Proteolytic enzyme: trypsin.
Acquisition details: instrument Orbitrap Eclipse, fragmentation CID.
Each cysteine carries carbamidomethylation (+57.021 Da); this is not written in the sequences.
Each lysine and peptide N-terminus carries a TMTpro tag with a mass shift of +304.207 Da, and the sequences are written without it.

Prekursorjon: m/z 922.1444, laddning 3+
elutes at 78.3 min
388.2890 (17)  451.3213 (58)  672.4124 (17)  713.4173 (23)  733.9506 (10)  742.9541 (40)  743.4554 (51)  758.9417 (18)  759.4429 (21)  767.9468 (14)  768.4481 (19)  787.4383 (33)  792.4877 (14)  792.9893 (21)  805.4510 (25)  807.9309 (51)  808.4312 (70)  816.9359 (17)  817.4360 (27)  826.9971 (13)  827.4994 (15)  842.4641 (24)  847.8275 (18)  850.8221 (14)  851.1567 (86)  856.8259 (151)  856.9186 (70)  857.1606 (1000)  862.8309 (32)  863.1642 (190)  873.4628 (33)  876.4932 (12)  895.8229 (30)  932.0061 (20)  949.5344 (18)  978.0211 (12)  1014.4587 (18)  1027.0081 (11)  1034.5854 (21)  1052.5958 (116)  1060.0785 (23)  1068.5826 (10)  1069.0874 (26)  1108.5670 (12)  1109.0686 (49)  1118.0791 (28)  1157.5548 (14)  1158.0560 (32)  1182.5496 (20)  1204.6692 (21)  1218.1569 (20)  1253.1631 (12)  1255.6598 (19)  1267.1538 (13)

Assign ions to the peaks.
y6 at 1052.5958; b8-98^2 13C at 808.4312; b8^2 at 856.9186; y1 at 451.3213; y7^2 13C at 743.4554; b8-98^2 at 807.9309; y7^2 at 742.9541; b4-98 at 787.4383; b13^2 13C at 1158.0560; y4 at 842.4641; y3 at 713.4173; y6-18 at 1034.5854; y8^2 13C at 792.9893; b7-98 at 1182.5496; b5 at 1014.4587; b3-98 at 672.4124; y9-98^2 13C at 827.4994; y8^2 at 792.4877; b13^2 at 1157.5548; y9-98^2 at 826.9971; b13-98^2 at 1108.5670; y7-18^2 at 733.9506

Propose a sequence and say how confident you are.
QRT(ph)DES(ph)VKPIEFDK
Probability correct: 99%

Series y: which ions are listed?
y1, y3, y4, y6, y7 and y8.